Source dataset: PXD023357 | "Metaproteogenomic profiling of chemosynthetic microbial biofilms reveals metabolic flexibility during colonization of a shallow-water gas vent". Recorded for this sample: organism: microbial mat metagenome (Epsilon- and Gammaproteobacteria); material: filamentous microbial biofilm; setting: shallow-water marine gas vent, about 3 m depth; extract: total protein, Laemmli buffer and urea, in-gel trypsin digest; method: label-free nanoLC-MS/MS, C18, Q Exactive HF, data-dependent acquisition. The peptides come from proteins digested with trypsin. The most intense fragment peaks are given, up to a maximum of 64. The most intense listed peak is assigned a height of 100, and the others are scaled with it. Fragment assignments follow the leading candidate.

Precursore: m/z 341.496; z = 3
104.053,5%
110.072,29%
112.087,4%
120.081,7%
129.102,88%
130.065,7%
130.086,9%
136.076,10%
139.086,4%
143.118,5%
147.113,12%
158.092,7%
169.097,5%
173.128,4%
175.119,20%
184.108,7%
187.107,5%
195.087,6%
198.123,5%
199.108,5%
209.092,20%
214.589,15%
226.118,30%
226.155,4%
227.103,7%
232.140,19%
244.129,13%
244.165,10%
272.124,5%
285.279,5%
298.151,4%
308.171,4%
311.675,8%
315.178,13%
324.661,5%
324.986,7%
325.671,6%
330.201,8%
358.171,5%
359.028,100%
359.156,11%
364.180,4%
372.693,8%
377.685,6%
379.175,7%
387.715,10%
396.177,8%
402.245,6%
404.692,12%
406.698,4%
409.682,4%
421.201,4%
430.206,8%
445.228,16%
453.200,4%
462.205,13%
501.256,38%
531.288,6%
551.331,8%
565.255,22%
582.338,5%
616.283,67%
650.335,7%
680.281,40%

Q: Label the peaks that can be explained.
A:
175.12	y1
232.14	y2
379.18	y3
565.26	y4
680.28	y5
404.69	y6^2
462.21	y7^2
396.18	b6^2
158.09	y1-NH3
315.18	y3-CH4SO
501.26	y4-CH4SO
616.28	y5-CH4SO
372.69	y6-CH4SO^2
430.21	y7-CH4SO^2
453.20	y7-H2O^2
187.11	a2
104.05	Imm-M
112.09	Imm-R-NH3

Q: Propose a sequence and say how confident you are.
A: VDKDWM[Oxidation]GR
Estimated confidence: very strong, 99%
Also possible: none found

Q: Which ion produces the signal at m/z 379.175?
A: The signal at m/z 379.175 is annotated y3: the last 3 residues (MGR), charge 1+.

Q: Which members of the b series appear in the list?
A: b6.

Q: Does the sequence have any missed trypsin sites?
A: Uncut after K3; total 1.